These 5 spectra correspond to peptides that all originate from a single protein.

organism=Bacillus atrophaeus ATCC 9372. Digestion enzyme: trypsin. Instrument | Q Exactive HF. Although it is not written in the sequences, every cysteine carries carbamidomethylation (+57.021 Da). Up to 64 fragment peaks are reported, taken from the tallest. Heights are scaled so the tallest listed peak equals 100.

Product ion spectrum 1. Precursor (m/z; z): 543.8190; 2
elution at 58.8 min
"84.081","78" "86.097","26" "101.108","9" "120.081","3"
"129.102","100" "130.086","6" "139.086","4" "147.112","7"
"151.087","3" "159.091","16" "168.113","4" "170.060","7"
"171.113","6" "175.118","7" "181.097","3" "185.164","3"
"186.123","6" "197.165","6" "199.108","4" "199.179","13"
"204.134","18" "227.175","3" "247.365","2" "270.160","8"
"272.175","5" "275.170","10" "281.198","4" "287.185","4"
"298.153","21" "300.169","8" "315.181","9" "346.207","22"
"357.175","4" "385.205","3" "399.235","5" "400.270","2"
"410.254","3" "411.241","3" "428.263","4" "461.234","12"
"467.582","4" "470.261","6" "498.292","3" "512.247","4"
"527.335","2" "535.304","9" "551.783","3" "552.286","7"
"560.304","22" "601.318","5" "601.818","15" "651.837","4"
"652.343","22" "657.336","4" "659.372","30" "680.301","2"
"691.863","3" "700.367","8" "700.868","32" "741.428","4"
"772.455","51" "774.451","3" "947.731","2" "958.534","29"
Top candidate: KWLVVDAAGK
Chance of being right: 99%
Marked peaks: {"129.102": "y1-H2O", "84.081": "imm(K-NH3)", "772.455": "y8", "659.372": "y7", "958.534": "y9", "86.097": "imm(L/I)", "560.304": "y6", "346.207": "y4", "298.153": "b2-NH3", "204.134": "y2", "159.091": "imm(W)", "461.234": "y5", "275.170": "y3", "535.304": "precursor-NH3++", "101.108": "a1", "315.181": "b2", "300.169": "internal-WL", "147.112": "y1", "186.123": "y2-H2O", "130.086": "y1-NH3", "272.175": "internal-WL-CO", "399.235": "internal-WLV", "428.263": "b3", "741.428": "b6", "357.175": "internal-VDAA", "287.185": "a2", "411.241": "b3-NH3", "410.254": "b3-H2O", "385.205": "internal-VVDA", "400.270": "a3", "527.335": "b4"}

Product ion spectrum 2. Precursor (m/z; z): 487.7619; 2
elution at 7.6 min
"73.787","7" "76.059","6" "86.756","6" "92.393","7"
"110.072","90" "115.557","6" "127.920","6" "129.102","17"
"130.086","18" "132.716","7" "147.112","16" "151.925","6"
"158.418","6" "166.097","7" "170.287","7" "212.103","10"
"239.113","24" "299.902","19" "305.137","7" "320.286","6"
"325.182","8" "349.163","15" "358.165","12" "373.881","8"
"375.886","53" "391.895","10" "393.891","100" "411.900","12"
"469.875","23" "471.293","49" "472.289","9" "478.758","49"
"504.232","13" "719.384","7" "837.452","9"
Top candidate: HTQHPGGLK
Chance of being right: 99%
Marked peaks: {"110.072": "imm(H)", "478.758": "precursor-H2O++", "471.293": "y5", "239.113": "b2", "130.086": "y1-NH3", "129.102": "y1-H2O", "147.112": "y1", "349.163": "b3-H2O", "504.232": "b4", "358.165": "b7++", "212.103": "internal-PGG", "837.452": "y8", "719.384": "y7-NH3"}

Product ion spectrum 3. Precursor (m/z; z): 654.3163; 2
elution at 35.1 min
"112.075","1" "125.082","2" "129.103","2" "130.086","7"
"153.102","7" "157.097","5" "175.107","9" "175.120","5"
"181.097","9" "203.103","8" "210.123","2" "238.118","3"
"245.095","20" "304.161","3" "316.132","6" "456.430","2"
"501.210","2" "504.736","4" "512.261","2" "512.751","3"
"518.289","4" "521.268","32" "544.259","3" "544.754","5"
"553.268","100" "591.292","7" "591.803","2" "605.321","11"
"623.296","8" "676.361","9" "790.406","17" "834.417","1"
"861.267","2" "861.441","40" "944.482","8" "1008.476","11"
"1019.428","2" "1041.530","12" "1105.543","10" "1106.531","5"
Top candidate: TTPM(ox)ANASTIER
Chance of being right: 99%
Marked peaks: {"553.268": "y10++", "861.441": "y8", "521.268": "y10-CH4SO++", "245.095": "internal-PM(ox)", "790.406": "y7", "1041.530": "y10-CH4SO", "605.321": "y5", "1008.476": "y9", "676.361": "y6", "175.107": "a2", "944.482": "y9-CH4SO", "203.103": "b2", "316.132": "internal-PM(ox)A", "544.754": "y10-NH3++", "175.120": "y1", "518.289": "y4", "504.736": "y9++", "544.259": "y10-H2O++", "304.161": "y2", "501.210": "internal-PM(ox)ANA"}

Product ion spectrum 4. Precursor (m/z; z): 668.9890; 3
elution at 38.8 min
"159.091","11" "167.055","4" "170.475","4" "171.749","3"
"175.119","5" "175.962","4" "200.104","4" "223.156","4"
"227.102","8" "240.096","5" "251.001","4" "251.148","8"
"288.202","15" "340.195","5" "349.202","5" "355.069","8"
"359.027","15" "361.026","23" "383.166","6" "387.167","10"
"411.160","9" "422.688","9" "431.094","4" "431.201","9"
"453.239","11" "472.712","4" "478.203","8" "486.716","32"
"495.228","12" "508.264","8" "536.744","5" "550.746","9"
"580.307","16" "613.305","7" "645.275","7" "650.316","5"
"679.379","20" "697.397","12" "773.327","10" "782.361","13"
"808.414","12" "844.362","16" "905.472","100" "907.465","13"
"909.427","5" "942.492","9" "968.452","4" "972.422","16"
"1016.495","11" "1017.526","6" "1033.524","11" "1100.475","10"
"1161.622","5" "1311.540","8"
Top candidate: GSEHPHQAQQPEVYELR
Chance of being right: 99%
Marked peaks: {"905.472": "y7", "486.716": "b9++", "679.379": "y5", "580.307": "y4", "844.362": "b8", "972.422": "b9", "288.202": "y2", "808.414": "y6", "1016.495": "y8-NH3", "453.239": "y7++", "1033.524": "y8", "1100.475": "b10", "773.327": "b7", "387.167": "b7++", "422.688": "b8++", "411.160": "b4", "550.746": "b10++", "508.264": "y8-H2O++", "227.102": "internal-PE", "478.203": "b9-NH3++", "645.275": "b6", "383.166": "a4", "175.119": "y1", "340.195": "y5++", "200.104": "internal-QA"}

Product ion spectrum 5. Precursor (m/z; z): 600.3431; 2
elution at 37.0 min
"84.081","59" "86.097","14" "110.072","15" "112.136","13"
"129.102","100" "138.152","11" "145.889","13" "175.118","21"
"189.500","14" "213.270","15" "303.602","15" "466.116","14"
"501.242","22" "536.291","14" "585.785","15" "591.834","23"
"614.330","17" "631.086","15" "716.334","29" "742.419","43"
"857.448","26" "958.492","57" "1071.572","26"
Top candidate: KLTDKIYYR
Chance of being right: 99%
Marked peaks: {"84.081": "imm(K-NH3)", "958.492": "y7", "742.419": "y5", "857.448": "y6", "1071.572": "y8", "591.834": "precursor-NH3++", "501.242": "y3", "175.118": "y1", "614.330": "y4", "536.291": "y8++", "86.097": "imm(L/I)"}

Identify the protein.
Large ribosomal subunit protein uL13 (rplM, A0ABM5M3W6).

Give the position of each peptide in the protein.
TTPMANASTIER (3-14), KWLVVDAAGK (15-24), KLTDKIYYR (69-77), HTQHPGGLK (78-86), GSEHPHQAQQPEVYELR (128-144).

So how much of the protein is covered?
Coverage 39% (57/145 residues).